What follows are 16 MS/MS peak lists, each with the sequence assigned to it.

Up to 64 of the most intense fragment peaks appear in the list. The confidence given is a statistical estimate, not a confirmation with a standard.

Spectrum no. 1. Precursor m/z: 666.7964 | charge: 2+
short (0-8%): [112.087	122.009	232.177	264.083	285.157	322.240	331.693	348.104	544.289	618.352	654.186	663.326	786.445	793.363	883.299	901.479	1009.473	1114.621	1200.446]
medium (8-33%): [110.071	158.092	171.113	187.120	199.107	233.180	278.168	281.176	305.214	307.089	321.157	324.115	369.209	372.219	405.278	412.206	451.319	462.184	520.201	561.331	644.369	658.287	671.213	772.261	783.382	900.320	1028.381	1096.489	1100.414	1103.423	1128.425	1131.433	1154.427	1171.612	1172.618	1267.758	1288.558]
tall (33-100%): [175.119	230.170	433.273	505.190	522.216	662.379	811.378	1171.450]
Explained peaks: 175.12 is y1, 433.27 is b1, 505.19 is y4-NH3, 811.38 is b4, 522.22 is y4, 662.38 is b3, 305.21 is tag ion, 900.32 is y7, 644.37 is b3-H2O, 561.33 is b2, 772.26 is y6, 671.21 is y5, 307.09 is y2-NH3, 324.12 is y2, 783.38 is a4, 158.09 is y1-NH3, 405.28 is a1, 199.11 is internal-PT, 658.29 is parent-NH3++, 171.11 is internal-PT-CO, 883.30 is y7-NH3, 654.19 is y5-NH3, 348.10 is internal-TC[+45.9877]P, 1009.47 is b6, 112.09 is immonium R-NH3, 793.36 is b4-H2O
Best hit: [+304.2071]-QQTC[+45.9877]PTC[+45.9877]R
Estimated confidence: high, 90%

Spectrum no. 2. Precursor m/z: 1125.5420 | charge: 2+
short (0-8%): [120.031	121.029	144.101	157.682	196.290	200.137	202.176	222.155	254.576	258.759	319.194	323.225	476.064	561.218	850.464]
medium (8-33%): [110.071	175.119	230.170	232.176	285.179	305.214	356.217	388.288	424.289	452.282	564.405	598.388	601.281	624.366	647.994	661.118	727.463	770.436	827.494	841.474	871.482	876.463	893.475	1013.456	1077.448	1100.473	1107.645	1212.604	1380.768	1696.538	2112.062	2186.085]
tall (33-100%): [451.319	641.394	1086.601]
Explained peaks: 451.32 is y1, 1086.60 is y6, 452.28 is b1, 305.21 is tag ion, 876.46 is y4, 564.41 is y2, 424.29 is a1, 1013.46 is b7-CH4SO, 1077.45 is b7, 727.46 is y3, 601.28 is b2
Best hit: [+304.2071]-FC[+45.9877]M[+15.9949]TGGNSPIC[+45.9877]YLK[+304.2071]
Estimated confidence: high, 90%

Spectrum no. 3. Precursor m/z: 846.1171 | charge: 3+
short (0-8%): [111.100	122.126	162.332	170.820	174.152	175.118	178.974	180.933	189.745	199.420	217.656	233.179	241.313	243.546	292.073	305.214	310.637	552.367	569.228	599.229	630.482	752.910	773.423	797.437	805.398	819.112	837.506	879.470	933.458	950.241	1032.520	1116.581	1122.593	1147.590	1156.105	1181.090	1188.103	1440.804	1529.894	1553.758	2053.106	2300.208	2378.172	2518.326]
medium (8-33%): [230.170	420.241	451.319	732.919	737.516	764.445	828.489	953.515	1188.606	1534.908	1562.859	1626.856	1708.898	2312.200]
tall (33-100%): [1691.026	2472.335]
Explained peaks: 420.24 is b1, 451.32 is y1, 764.45 is y4-CH4SO, 1708.90 is b9, 732.92 is b7++, 805.40 is b4, 933.46 is b5, 305.21 is tag ion, 1032.52 is b6, 552.37 is y2, 2053.11 is y12-CH4SO, 752.91 is y7++, 797.44 is b8++, 879.47 is y5-CH4SO
Best hit: (+304.21)-DQQEQVK(+304.21)EDM(+15.99)ETK(+304.21)
Estimated confidence: very high, 99%

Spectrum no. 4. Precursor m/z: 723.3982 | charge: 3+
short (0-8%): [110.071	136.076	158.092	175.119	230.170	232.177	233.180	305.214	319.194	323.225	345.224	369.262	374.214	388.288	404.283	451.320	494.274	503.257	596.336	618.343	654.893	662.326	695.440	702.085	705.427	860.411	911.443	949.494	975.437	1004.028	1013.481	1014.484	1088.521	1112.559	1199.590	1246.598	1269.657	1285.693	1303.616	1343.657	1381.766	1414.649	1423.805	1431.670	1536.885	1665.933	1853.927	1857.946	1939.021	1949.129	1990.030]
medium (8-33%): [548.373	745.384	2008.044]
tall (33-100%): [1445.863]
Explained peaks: 745.38 is y6, 860.41 is y7, 175.12 is y1, 305.21 is tag ion, 1423.81 is b8, 503.26 is y4, 1303.62 is y12, 374.21 is y3, 1665.93 is b10, 975.44 is y8, 1431.67 is y13, 369.26 is b1++, 1414.65 is y13-NH3, 654.89 is b7++, 1246.60 is y11, 1088.52 is y9, 158.09 is y1-NH3, 1536.89 is b9
Best hit: (+304.21)-K(+304.21)QGGTLDDLEEQAR
Estimated confidence: very high, 99%

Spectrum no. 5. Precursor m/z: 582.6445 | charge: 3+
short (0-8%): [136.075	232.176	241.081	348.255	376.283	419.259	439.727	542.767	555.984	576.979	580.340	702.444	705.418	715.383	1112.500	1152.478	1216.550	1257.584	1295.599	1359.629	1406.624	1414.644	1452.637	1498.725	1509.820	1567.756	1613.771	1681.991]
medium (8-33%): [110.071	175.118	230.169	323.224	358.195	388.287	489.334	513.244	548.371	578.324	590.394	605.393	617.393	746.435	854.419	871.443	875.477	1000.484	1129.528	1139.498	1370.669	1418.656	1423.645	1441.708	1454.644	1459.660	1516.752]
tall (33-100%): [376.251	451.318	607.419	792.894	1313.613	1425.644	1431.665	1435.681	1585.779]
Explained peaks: 607.42 is y2, 376.25 is b1, 451.32 is y1, 489.33 is b2, 746.44 is b4, 617.39 is b3, 1139.50 is b7, 875.48 is b5, 1000.48 is y5, 1370.67 is y8, 590.39 is y2-NH3, 854.42 is y4-NH3, 1129.53 is y6, 871.44 is y4, 705.42 is y3-NH3, 1257.58 is y7, 1112.50 is y6-NH3, 1295.60 is b8, 348.26 is a1
Best hit: [+304.2071]-ALQEEC[+45.9877]DRK[+304.2071]
Estimated confidence: high, 90%

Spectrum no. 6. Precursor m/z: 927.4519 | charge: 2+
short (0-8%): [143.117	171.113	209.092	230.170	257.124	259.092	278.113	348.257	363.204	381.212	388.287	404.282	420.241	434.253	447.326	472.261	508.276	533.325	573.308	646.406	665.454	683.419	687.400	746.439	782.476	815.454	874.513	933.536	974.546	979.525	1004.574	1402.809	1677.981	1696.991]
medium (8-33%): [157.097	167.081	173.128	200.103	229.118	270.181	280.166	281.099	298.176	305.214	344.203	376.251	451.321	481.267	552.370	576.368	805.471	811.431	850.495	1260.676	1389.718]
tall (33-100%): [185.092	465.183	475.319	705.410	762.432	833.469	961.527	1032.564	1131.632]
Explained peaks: 833.47 is b6, 1032.56 is b8, 762.43 is b5, 961.53 is b7, 465.18 is y4, 705.41 is b4, 185.09 is internal-PS, 475.32 is b2, 1131.63 is b9, 376.25 is b1, 280.17 is internal-PSI-H2O, 167.08 is internal-PS-H2O, 281.10 is y2, 1260.68 is b10, 1389.72 is b11, 576.37 is b3, 305.21 is tag ion, 157.10 is internal-PS-CO, 298.18 is internal-PSI, 229.12 is internal-VE, 200.10 is internal-AQ, 805.47 is a6, 257.12 is internal-GAQ, 933.54 is a7, 259.09 is internal-EE, 171.11 is internal-AV, 1004.57 is a8, 348.26 is a1, 815.45 is b6-H2O, 687.40 is b4-H2O, 143.12 is internal-AV-CO, 447.33 is a2
Best hit: [+304.2071]-AVTEGAQAVEEPSIC[+45.9877]
Estimated confidence: high, 90%

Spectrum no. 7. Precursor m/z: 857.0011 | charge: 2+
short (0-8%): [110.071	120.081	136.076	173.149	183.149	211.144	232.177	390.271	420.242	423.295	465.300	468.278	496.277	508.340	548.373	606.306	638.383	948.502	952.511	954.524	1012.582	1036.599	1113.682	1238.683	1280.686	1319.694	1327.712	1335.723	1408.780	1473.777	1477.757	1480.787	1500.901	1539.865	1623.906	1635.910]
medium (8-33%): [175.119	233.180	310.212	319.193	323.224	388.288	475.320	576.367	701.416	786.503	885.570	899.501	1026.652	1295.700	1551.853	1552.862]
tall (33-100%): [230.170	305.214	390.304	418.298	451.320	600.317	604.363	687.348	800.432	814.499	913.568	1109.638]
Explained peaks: 604.36 is b3, 418.30 is b1, 1109.64 is y7, 800.43 is y4, 687.35 is y3, 814.50 is b5, 305.21 is tag ion, 451.32 is y1, 913.57 is b6, 390.30 is a1, 600.32 is y2, 475.32 is b2, 576.37 is a3, 899.50 is y5, 1295.70 is y9, 1026.65 is b7, 786.50 is a5, 310.21 is internal-PLV, 701.42 is b4, 885.57 is a6, 183.15 is internal-PL-CO, 1012.58 is y6, 211.14 is internal-PL, 1113.68 is b8, 423.30 is internal-PLVL, 1238.68 is y8
Best hit: [+304.2071]-IGEPLVLSC[+45.9877]K[+304.2071]
Estimated confidence: high, 90%

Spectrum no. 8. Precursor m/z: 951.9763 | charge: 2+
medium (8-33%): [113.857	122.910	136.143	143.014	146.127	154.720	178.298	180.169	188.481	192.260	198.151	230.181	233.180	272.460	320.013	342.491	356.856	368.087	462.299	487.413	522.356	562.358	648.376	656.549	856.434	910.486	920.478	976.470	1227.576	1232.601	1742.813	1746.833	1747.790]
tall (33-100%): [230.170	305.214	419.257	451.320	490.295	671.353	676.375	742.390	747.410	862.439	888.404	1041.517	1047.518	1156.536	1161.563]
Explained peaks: 419.26 is b1, 490.30 is b2, 451.32 is y1, 305.21 is tag ion, 862.44 is b5, 676.38 is b3, 1161.56 is b8, 1041.52 is y7, 747.41 is b4, 671.35 is y3, 1047.52 is b7, 742.39 is y4, 1156.54 is y8, 522.36 is y2, 976.47 is b6, 462.30 is a2, 1232.60 is b9, 648.38 is a3, 856.43 is y5, 1227.58 is y9
Best hit: [+304.2071]-NAWADNANAC[+45.9877]AK[+304.2071]
Estimated confidence: high, 90%

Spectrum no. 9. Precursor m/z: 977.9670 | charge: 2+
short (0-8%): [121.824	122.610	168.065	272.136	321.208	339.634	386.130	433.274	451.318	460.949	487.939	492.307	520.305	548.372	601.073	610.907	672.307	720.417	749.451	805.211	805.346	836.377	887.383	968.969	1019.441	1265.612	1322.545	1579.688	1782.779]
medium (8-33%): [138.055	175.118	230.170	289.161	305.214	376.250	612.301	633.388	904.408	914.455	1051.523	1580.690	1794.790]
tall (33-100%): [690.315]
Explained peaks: 690.32 is y6, 904.41 is y8, 376.25 is b1, 289.16 is y2, 1051.52 is b8, 305.21 is tag ion, 175.12 is y1, 633.39 is b4, 520.31 is b3, 1322.55 is y12, 672.31 is y6-H2O, 720.42 is b5, 1265.61 is b10, 1019.44 is y9, 887.38 is y8-NH3, 968.97 is parent-H2O++, 1579.69 is y15, 805.35 is y7, 272.14 is y2-NH3, 492.31 is a3, 433.27 is b2
Best hit: (+304.21)-AGSLSSEDVDGSQENR
Estimated confidence: very high, 99%

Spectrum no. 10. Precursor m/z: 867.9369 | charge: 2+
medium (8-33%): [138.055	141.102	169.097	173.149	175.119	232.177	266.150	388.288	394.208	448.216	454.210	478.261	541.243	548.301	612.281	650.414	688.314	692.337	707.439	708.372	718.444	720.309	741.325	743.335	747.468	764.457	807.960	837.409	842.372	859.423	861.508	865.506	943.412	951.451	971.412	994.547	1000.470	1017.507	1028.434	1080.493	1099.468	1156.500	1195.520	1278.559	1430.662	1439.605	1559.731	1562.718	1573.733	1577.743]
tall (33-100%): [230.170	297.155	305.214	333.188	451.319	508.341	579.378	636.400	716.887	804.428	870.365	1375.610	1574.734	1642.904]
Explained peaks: 451.32 is y1, 305.21 is tag ion, 579.38 is y2, 636.40 is y3, 870.37 is b5, 764.46 is y5, 741.33 is b4, 1099.47 is b8, 971.41 is b6, 865.51 is y6, 1028.43 is b7, 454.21 is b1, 612.28 is b3, 541.24 is b2, 707.44 is y4, 994.55 is y7, 1156.50 is b9, 859.42 is parent-NH3++, 842.37 is a5, 943.41 is a6
Best hit: [+304.2071]-C[+45.9877]SAEETGAGQK[+304.2071]
Estimated confidence: high, 90%

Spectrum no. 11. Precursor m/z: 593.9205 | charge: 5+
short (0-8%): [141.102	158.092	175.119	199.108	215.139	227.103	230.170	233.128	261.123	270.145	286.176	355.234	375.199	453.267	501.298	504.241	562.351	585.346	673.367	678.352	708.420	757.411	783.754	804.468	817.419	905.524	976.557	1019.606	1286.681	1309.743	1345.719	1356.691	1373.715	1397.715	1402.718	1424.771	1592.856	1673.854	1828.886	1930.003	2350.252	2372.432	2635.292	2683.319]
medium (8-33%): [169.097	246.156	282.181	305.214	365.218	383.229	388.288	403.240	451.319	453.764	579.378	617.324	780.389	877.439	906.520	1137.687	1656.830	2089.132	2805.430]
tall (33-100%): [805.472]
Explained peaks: 877.44 is y7, 2089.13 is b10, 1656.83 is b9, 1137.69 is b4, 246.16 is y2, 780.39 is y6, 617.32 is y5, 305.21 is tag ion, 1309.74 is y8, 504.24 is y4, 1592.86 is y11, 175.12 is y1, 1828.89 is y13, 1356.69 is b6-NH3, 375.20 is y3, 1345.72 is a6, 1424.77 is y9, 1286.68 is b5, 783.75 is b12+++, 1373.72 is b6, 678.35 is b6-H2O++, 158.09 is y1-NH3
Best hit: [+304.2071]-K[+304.2071]REDC[+45.9877]SPADK[+304.2071]PYIEEAR
Estimated confidence: high, 90%

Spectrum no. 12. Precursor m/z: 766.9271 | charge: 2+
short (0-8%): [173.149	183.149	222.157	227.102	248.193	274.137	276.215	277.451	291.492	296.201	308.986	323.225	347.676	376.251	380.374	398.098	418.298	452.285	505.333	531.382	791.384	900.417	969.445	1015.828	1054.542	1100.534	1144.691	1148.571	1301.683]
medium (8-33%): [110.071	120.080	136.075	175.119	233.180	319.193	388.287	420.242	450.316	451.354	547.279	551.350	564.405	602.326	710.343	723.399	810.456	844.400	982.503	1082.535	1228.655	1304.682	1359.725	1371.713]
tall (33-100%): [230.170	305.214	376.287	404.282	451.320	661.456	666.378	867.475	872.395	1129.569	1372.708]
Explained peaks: 451.32 is y1, 661.46 is y3, 404.28 is b1, 666.38 is b3, 305.21 is tag ion, 867.48 is y5, 872.40 is b5, 376.29 is a1, 1129.57 is y7, 723.40 is b4, 844.40 is a5, 551.35 is b2, 1082.54 is b7, 564.41 is y2, 120.08 is immonium F, 982.50 is y6, 810.46 is y4, 1054.54 is a7, 969.45 is b6
Best hit: [+304.2071]-VFDGC[+45.9877]PLK[+304.2071]
Estimated confidence: high, 90%

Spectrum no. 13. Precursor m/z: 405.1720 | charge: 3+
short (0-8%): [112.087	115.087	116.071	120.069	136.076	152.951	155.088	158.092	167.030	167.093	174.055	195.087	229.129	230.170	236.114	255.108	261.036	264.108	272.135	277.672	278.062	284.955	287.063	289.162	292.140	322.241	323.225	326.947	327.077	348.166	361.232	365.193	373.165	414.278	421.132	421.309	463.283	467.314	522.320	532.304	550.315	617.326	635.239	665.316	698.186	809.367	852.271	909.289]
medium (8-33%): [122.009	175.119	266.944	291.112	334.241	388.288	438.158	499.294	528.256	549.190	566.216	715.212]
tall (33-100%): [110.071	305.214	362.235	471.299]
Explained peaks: 110.07 is immonium H, 362.24 is b1, 471.30 is a2, 305.21 is tag ion, 715.21 is y5, 499.29 is b2, 175.12 is y1, 566.22 is y4, 438.16 is y3, 549.19 is y4-NH3, 334.24 is a1, 278.06 is internal-C[+45.9877]Q, 158.09 is y1-NH3, 272.14 is y2-NH3, 852.27 is y6, 698.19 is y5-NH3, 289.16 is y2, 421.13 is y3-NH3, 112.09 is immonium R-NH3, 287.06 is internal-HC[+45.9877]
Best hit: [+304.2071]-GHC[+45.9877]QC[+45.9877]NR
Estimated confidence: high, 90%

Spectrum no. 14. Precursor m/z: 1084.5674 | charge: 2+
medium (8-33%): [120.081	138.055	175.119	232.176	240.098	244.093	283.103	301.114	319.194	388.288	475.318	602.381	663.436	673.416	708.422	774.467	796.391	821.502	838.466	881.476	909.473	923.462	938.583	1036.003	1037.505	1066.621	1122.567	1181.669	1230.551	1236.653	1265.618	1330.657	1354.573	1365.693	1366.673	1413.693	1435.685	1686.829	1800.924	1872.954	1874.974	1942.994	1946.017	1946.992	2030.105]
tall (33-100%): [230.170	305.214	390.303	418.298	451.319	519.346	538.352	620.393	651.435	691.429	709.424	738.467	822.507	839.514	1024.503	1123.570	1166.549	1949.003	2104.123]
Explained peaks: 418.30 is b1, 538.35 is y2, 451.32 is y1, 305.21 is tag ion, 839.51 is y5, 691.43 is b4, 519.35 is b2, 738.47 is y4, 620.39 is b3, 390.30 is a1, 1166.55 is b8-CH4SO, 651.44 is y3, 1265.62 is b9-CH4SO, 938.58 is y6, 774.47 is b5-CH4SO, 1366.67 is b10-CH4SO, 838.47 is b5, 1686.83 is y13-CH4SO, 1230.55 is b8, 1037.51 is b7-CH4SO, 1330.66 is y9, 821.50 is y5-H2O, 602.38 is b3-H2O, 673.42 is b4-H2O, 244.09 is internal-NE, 923.46 is b6-CH4SO, 663.44 is a4, 1181.67 is y8
Best hit: [+304.2071]-LTTAM[+15.9949]C[+45.9877]NEVTSLSK[+304.2071]
Estimated confidence: high, 90%

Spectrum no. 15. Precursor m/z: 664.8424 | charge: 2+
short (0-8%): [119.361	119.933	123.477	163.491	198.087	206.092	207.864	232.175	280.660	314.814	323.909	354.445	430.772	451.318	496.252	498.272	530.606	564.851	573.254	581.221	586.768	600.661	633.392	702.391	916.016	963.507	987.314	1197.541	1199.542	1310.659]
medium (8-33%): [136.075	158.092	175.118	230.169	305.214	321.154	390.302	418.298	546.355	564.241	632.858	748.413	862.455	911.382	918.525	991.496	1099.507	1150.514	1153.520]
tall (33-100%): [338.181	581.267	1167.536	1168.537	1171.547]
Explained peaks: 581.27 is y4, 338.18 is y2, 748.41 is b4, 991.50 is b6, 418.30 is b1, 175.12 is y1, 305.21 is tag ion, 911.38 is y7, 546.36 is b2, 136.08 is immonium Y, 862.46 is b5, 321.15 is y2-NH3, 158.09 is y1-NH3, 390.30 is a1, 564.24 is y4-NH3, 633.39 is b3, 963.51 is a6
Best hit: (+304.21)-LQSDNEYR
Estimated confidence: very high, 99%

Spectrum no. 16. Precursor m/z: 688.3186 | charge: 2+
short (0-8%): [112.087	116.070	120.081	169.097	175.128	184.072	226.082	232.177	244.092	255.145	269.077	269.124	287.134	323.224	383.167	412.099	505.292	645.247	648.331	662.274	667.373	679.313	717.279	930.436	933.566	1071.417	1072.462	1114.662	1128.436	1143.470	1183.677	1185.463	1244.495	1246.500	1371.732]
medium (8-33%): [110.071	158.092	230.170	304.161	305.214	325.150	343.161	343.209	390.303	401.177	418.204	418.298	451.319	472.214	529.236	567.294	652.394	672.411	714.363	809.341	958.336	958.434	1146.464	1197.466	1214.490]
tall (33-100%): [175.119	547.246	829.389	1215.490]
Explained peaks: 547.25 is y4, 175.12 is y1, 829.39 is b4, 418.30 is b1, 418.20 is y3, 958.34 is y7, 305.21 is tag ion, 390.30 is a1, 567.29 is b2, 401.18 is y3-NH3, 158.09 is y1-NH3, 958.43 is b5, 714.36 is b3, 304.16 is y2, 529.24 is y4-H2O, 809.34 is y6, 244.09 is internal-EN, 662.27 is y5, 120.08 is immonium F, 412.10 is internal-C[+45.9877]FD, 112.09 is immonium R-NH3, 287.13 is y2-NH3, 645.25 is y5-NH3, 226.08 is internal-EN-H2O, 930.44 is a5, 679.31 is parent-H2O++
Best hit: [+304.2071]-IC[+45.9877]FDENER
Estimated confidence: high, 90%

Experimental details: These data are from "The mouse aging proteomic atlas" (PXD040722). The sample was prepared from Mus musculus. The protease here was trypsin. Acquisition was done on Orbitrap Fusion Lumos.